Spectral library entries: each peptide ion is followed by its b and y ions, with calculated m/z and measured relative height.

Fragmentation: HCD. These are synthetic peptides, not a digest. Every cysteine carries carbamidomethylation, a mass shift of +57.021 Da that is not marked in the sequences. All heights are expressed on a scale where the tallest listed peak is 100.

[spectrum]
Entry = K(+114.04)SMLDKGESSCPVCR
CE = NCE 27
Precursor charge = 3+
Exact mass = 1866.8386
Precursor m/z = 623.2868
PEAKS
175.119 <5%> y1
266.139 <13%> y4++
330.177 <12%> b2
335.150 <5%> y2
346.154 <9%> y5++
409.215 <2%> b6++
433.186 <5%> y7++
434.218 <5%> y3
437.726 <3%> b7++
461.218 <10%> b3
502.247 <16%> b8++
531.271 <100%> y4
545.763 <8%> b9++
574.302 <9%> b4
589.280 <8%> b10++
590.266 <18%> y10++
647.779 <23%> y11++
669.295 <18%> b11++
689.329 <8%> b5
691.301 <29%> y5
704.321 <29%> y12++
767.355 <2%> b13++
769.842 <70%> y13++
778.333 <24%> y6
813.358 <68%> y14++
817.424 <4%> b6
865.365 <27%> y7
994.408 <6%> y8
1003.488 <5%> b8
1051.430 <16%> y9
1090.520 <3%> b9
1177.552 <2%> b10
1179.525 <2%> y10

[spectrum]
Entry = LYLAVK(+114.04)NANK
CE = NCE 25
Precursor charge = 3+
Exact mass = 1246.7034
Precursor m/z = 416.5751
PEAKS
147.113 <13%> y1
261.156 <18%> y2
277.155 <100%> b2
332.193 <16%> y3
344.690 <16%> y5++
390.239 <19%> b3
394.225 <45%> y6++
429.743 <41%> y7++
446.236 <52%> y4
458.766 <2%> b7++
461.276 <15%> b4
486.285 <91%> y8++
560.344 <4%> b5
567.817 <32%> y9++
688.374 <66%> y5
787.442 <55%> y6
858.479 <69%> y7
971.563 <4%> y8

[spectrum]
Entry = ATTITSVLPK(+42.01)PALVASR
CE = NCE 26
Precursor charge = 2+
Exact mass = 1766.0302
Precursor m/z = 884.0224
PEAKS
274.140 <2%> b3
333.188 <3%> y3
387.224 <3%> b4
432.257 <2%> y4
488.271 <3%> b5
490.798 <4%> y9++
547.340 <3%> y10++
575.304 <2%> b6
668.398 <2%> b13++
674.372 <4%> b7
713.430 <7%> y7
787.456 <4%> b8
980.589 <100%> y9
1093.673 <48%> y10
1192.741 <10%> y11
1279.773 <12%> y12
1380.821 <12%> y13

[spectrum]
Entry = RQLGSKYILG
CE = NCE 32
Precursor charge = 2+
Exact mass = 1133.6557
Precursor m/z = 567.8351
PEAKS
189.123 <29%> y2
285.167 <7%> b2
302.207 <6%> y3
335.703 <7%> b6++
398.251 <10%> b3
417.235 <96%> b7++
455.272 <12%> b4
465.271 <12%> y4
473.777 <100%> b8++
530.319 <22%> b9++
542.305 <37%> b5
670.399 <87%> b6
833.463 <68%> b7
946.547 <31%> b8

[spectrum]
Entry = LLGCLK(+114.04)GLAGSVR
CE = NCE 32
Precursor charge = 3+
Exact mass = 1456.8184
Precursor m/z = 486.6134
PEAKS
175.119 <10%> y1
227.175 <20%> b2
245.143 <1%> y5++
274.187 <3%> y2
284.197 <3%> b3
361.219 <6%> y3
400.228 <2%> b6++
418.241 <56%> y4
444.228 <8%> b4
451.264 <11%> y8++
489.278 <82%> y5
507.806 <9%> y9++
557.312 <2%> b5
587.822 <11%> y10++
602.362 <16%> y6
616.332 <15%> y11++
642.361 <2%> b12++
659.383 <100%> y7
672.874 <7%> y12++
799.449 <2%> b6
856.471 <5%> b7
901.521 <21%> y8
1014.605 <8%> y9

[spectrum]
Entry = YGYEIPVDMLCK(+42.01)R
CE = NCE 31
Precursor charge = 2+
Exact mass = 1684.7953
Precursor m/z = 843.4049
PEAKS
175.119 <2%> y1
221.092 <7%> b2
384.155 <9%> b3
505.255 <2%> y3
513.198 <16%> b4
530.768 <4%> y8++
587.310 <1%> y9++
618.339 <2%> y4
626.282 <2%> b5
749.380 <11%> y5
864.407 <6%> y6
963.475 <3%> y7
1060.528 <100%> y8
1173.612 <6%> y9
1302.654 <3%> y10

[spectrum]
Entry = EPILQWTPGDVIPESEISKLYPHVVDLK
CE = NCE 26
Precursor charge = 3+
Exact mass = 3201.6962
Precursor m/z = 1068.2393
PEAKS
260.197 <17%> y2
340.187 <8%> b3
453.271 <8%> b4
581.329 <17%> b5
767.409 <17%> b6
807.472 <25%> y7
868.456 <25%> b7
927.504 <42%> y16++
970.536 <17%> y8
984.046 <8%> y17++
1119.604 <8%> y20++
1137.557 <8%> b10
1168.131 <100%> y21++
1218.655 <50%> y22++
1311.694 <50%> y23++
1349.710 <17%> b12
1375.724 <8%> y24++
1854.001 <17%> y16

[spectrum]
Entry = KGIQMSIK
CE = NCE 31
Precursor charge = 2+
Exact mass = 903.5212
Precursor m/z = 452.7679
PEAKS
147.113 <75%> y1
186.124 <4%> b2
260.197 <13%> y2
299.208 <4%> b3
323.173 <1%> b6++
347.229 <18%> y3
427.266 <8%> b4
478.269 <19%> y4
558.307 <11%> b5
606.328 <19%> y5
645.339 <21%> b6
719.412 <18%> y6
758.423 <17%> b7
776.433 <100%> y7